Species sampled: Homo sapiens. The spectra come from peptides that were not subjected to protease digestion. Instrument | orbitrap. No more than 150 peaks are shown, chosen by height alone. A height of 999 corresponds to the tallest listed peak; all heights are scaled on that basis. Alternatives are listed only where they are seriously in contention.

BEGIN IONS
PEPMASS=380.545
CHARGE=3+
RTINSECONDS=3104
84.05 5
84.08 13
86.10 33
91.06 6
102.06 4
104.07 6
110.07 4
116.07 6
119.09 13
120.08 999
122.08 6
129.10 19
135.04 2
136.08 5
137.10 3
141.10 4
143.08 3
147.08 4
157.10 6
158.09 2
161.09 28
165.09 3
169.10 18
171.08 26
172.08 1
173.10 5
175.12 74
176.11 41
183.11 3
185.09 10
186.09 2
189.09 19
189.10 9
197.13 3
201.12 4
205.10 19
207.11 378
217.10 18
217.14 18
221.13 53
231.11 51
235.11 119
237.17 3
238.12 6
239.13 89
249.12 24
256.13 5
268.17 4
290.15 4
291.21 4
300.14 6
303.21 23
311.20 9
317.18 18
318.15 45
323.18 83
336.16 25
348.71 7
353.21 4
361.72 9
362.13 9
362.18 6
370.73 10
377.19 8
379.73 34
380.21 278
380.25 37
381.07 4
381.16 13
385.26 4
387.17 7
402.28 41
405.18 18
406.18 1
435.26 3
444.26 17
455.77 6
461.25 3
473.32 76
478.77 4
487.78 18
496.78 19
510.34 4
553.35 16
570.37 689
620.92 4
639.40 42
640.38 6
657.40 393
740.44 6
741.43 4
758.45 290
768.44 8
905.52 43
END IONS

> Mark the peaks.
175.12	y1
303.21	y2
402.28	y3
473.32	y4
237.17	y4++
570.37	y5
657.40	y6
758.45	y7
905.52	y8
496.78	y9++
235.11	b2
158.09	y1-NH3
385.26	y3-NH3
553.35	y5-NH3
639.40	y6-H2O
640.38	y6-NH3
740.44	y7-H2O
741.43	y7-NH3
370.73	y7-H2O++
444.26	y8-H2O++
487.78	y9-H2O++
217.10	b2-H2O
207.11	a2
141.10	internal PA-CO
157.10	internal SP-CO
161.09	internal TS-CO
169.10	internal PA
171.08	internal TS-H2O
185.09	internal SP
189.09	internal TS
221.13	internal FT-CO
231.11	internal FT-H2O
238.12	internal SPA-H2O
249.12	internal FT
256.13	internal SPA
268.17	internal PAV
318.15	internal SFT-H2O
336.16	internal SFT
84.08	imm K-NH3
120.08	imm F

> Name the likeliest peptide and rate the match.
FSFTSPAVKR
P(correct): 0.99
Also possible: none in contention

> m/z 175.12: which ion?
m/z 175.12: y1, the last residue (R), charge 1+.

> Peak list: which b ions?
b2.

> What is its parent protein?
Mothers against decapentaplegic homolog 5 (SMAD5, Q99717), residues 8 to 17 (shared; other genes: 2).